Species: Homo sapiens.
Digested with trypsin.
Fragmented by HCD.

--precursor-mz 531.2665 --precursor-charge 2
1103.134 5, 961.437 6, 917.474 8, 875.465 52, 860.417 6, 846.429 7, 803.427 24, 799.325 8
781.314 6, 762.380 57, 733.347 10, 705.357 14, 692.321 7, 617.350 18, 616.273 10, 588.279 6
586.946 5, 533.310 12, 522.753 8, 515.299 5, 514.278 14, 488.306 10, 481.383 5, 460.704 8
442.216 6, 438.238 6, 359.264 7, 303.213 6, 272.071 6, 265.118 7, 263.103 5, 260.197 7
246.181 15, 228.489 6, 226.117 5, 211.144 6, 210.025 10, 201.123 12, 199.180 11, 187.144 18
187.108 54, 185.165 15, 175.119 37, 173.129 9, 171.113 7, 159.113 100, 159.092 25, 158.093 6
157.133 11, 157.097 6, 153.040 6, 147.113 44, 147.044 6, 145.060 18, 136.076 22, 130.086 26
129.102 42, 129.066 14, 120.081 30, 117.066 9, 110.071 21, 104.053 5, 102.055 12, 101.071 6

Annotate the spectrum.
147.113 -> y1, 246.181 -> y2, 359.264 -> y3, 488.306 -> y4, 617.350 -> y5, 803.427 -> y6, 917.474 -> y7, 145.060 -> b2, 129.102 -> y1-H2O, 130.086 -> y1-NH3, 799.325 -> b7-NH3, 117.066 -> a2, 522.753 -> p-NH3++, 102.055 -> imm(E), 159.092 -> imm(W)

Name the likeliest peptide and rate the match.
SGNWEELVK
Probability: 0.99

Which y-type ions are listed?
y1, y2, y3, y4, y5, y6 and y7.

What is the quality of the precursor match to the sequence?
The mass error is -0.4 ppm, as the calculated m/z is 531.2667.